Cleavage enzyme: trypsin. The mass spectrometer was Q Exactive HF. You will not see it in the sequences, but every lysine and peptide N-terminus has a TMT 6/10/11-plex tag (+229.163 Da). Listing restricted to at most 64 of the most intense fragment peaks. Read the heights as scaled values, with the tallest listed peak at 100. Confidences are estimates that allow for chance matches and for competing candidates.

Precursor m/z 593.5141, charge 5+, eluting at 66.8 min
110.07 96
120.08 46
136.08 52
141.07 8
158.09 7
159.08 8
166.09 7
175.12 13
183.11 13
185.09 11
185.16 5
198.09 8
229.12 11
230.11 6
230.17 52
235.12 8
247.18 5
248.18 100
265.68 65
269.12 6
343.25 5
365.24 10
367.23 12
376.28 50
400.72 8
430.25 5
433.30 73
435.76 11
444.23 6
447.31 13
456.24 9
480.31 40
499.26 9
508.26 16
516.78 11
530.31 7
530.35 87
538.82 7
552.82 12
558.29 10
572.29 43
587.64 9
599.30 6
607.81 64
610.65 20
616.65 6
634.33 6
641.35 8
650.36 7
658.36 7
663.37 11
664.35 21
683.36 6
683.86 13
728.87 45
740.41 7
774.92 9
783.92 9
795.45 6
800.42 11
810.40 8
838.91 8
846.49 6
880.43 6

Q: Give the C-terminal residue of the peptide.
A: Lysine (K).

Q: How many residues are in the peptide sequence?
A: A total of 24 residues.

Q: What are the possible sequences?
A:
* QGTFHSQQALEYGTQLVGGTTPGK 0.99

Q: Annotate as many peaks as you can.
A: {"y1": 376.28, "y2": 433.30, "y3": 530.35, "y3²⁺": 265.68, "y7": 846.49, "b4": 663.37, "b5": 800.42, "b5²⁺": 400.72, "b6²⁺": 444.23, "b7²⁺": 508.26, "b8²⁺": 572.29, "b9²⁺": 607.81, "b10²⁺": 664.35, "b11²⁺": 728.87, "b12²⁺": 810.40, "b13²⁺": 838.91, "b7-H2O²⁺": 499.26, "b9-NH3²⁺": 599.30, "b14-H2O²⁺": 880.43, "int GT-H2O": 141.07, "int GT": 159.08, "int TQ": 230.11, "H immonium": 110.07, "F immonium": 120.08, "Y immonium": 136.08, "cleaved tag": 230.17}

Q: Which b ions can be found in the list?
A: b4, b5, b6, b7, b8, b9, b10, b11, b12 and b13.

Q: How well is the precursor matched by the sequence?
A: Compared with the calculated m/z (593.5184), the error amounts to -7.2 ppm.

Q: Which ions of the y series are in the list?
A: y1, y2, y3 and y7.